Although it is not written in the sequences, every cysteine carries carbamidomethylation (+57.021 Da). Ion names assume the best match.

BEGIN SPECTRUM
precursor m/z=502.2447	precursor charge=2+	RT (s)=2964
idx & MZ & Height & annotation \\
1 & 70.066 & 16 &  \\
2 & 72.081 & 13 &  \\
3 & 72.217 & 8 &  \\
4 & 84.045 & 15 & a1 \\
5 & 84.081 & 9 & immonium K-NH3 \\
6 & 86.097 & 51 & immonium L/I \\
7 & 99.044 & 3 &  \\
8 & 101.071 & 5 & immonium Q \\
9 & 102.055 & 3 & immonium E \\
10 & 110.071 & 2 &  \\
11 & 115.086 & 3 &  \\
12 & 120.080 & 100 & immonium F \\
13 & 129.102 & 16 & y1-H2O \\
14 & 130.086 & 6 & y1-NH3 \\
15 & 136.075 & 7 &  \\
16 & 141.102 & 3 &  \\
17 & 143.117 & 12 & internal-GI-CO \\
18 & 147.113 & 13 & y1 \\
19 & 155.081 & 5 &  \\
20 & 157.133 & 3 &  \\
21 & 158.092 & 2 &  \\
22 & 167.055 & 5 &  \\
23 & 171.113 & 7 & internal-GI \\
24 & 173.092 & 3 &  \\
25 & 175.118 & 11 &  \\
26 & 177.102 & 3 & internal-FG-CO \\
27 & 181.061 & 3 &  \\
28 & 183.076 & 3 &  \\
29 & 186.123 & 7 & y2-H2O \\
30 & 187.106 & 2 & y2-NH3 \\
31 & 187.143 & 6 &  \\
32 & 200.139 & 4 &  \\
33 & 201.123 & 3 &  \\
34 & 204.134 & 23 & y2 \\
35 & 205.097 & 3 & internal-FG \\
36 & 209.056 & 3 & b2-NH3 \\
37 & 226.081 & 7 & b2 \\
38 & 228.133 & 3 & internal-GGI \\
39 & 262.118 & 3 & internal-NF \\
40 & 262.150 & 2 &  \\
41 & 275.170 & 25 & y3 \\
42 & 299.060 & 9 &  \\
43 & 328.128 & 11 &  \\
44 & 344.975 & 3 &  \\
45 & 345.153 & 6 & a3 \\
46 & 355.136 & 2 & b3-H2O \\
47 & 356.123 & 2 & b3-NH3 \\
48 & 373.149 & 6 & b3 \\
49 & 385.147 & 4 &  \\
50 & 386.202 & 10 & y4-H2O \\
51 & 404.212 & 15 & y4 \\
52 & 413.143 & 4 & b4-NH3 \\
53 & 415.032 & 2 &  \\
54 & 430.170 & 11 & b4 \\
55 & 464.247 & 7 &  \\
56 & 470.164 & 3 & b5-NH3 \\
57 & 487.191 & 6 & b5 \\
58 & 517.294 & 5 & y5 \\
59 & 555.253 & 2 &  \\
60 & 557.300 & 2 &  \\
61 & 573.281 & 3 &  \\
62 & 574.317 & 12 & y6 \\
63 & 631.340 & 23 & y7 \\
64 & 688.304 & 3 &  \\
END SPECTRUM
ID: [-17.0265]-QNFGGIEAGK
Assignment confidence: confident
Runners-up: none
PTMs: cyclisation to pyroglutamate on the N-terminus | Chemical formula: C44H66N12O15 | Calculated mass: 1002.4771 Da | Bond coverage: 8 of 9 | Protein match: Outer membrane protein beta-barrel domain-containing protein (NITMOv2_0306, A0A0K2G798) | Residues: 34-43 | Organism: Nitrospira moscoviensis

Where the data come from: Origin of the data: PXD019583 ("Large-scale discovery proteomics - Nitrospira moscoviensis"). organism=Nitrospira moscoviensis. Conditions of this sample: run type: fraction series; strain: M-1; genome: NZ_CP011801.1; material: cells; medium: NOB mineral salts medium with nitrite; setting: membrane bioreactor, steady state; extract: soluble protein fraction, high pH reversed-phase fractionated; fraction: high pH fraction 3. Proteolysis was carried out with trypsin. Acquired on Q Exactive.